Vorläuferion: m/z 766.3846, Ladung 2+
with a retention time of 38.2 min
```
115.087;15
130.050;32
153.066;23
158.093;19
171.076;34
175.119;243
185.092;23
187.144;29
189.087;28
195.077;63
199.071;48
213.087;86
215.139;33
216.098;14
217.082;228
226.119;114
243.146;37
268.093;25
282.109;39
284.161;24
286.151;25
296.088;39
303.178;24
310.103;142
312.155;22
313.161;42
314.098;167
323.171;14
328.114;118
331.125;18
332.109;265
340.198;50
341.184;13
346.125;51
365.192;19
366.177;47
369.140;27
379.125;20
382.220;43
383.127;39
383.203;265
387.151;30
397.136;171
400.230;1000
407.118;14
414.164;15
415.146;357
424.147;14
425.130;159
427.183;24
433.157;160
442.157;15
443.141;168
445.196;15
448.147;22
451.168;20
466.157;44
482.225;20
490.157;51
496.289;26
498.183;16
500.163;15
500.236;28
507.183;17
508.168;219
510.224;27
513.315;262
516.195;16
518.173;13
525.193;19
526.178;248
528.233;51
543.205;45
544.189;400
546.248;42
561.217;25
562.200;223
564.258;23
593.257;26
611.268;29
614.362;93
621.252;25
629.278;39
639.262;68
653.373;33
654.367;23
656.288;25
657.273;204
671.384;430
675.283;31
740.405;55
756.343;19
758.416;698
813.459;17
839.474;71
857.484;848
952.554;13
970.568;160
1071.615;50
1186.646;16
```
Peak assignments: 175.119: y1 +R, 303.178: y2 +Q, 400.230: y3 +P, 513.315: y4 +L, 614.362: y5 +T, 671.384: y6 +G, 758.416: y7 +S, 857.484: y8 +V, 970.568: y9 +I, 1071.615: y10 +T, 1186.646: y11 +D, 158.093: y1-NH3, 286.151: y2-NH3, 382.220: y3-H2O, 383.203: y3-NH3, 496.289: y4-NH3, 653.373: y6-H2O, 740.405: y7-H2O, 839.474: y8-H2O, 952.554: y9-H2O, 187.144: int TI-CO, 189.087: int DT-CO, 199.071: int DT-H2O, 215.139: int TI, 216.098: int TN, 217.082: int DT, 226.119: int PQ, 331.125: int TND
Top hit: (+43.01)-STNDTIVSGTLPQR [90%]
PTMs: carbamylation on the N-terminus | Elemental formula: C62H106N20O25 | Share of listed intensity explained: 51% | From protein: Fatty acid synthase (FASN, P49327) | Species: Homo sapiens | Order taken from the database: S1-N3

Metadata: organism=Homo sapiens. Fragmentation used: HCD.